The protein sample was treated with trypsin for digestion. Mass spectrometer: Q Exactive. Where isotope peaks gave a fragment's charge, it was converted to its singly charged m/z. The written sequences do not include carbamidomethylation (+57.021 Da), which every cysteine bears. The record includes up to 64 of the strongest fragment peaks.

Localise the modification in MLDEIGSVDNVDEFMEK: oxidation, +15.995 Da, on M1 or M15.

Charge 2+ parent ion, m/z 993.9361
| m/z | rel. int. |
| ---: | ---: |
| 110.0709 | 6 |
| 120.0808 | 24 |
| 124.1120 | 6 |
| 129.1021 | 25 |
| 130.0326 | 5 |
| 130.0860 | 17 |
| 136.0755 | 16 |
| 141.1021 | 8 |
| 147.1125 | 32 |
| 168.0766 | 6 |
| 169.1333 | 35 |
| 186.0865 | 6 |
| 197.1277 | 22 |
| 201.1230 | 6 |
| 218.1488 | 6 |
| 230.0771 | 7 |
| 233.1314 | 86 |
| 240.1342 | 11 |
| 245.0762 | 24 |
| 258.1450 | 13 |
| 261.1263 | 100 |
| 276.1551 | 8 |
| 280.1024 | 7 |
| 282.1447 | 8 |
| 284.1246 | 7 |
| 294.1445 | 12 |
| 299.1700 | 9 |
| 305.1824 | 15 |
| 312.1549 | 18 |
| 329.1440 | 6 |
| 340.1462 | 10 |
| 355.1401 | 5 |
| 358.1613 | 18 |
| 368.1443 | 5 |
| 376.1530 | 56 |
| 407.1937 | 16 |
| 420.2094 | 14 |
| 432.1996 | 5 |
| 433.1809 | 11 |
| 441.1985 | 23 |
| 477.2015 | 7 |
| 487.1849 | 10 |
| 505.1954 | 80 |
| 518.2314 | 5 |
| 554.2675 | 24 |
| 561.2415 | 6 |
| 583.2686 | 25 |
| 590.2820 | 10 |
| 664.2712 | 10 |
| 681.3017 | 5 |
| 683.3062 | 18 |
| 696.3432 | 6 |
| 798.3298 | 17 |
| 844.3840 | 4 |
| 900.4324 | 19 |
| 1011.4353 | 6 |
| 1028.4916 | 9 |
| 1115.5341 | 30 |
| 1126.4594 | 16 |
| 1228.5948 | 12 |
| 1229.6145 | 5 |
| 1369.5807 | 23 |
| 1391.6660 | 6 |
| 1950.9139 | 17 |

The evidence from b2 at 261.1263, b3 at 376.1530 and b4 at 505.1954 fits M1 and not M15. It sits on M1: M(ox)LDEIGSVDNVDEFMEK.

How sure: 99%
Peaks accounted for: 147.11 y1, 276.16 y2, 407.19 y3, 554.27 y4, 683.31 y5, 798.33 y6, 1011.44 y8, 1126.46 y9, 1369.58 y12, 261.13 b2, 376.15 b3, 505.20 b4, 129.10 y1-H2O, 130.09 y1-NH3, 258.15 y2-H2O, 197.13 b2-CH4SO, 312.15 b3-CH4SO, 441.20 b4-CH4SO, 487.18 b4-H2O, 233.13 a2, 477.20 a4, 230.08 int DN, 245.08 int DE, 329.14 int VDN, 358.16 int LDE, 120.08 imm(F)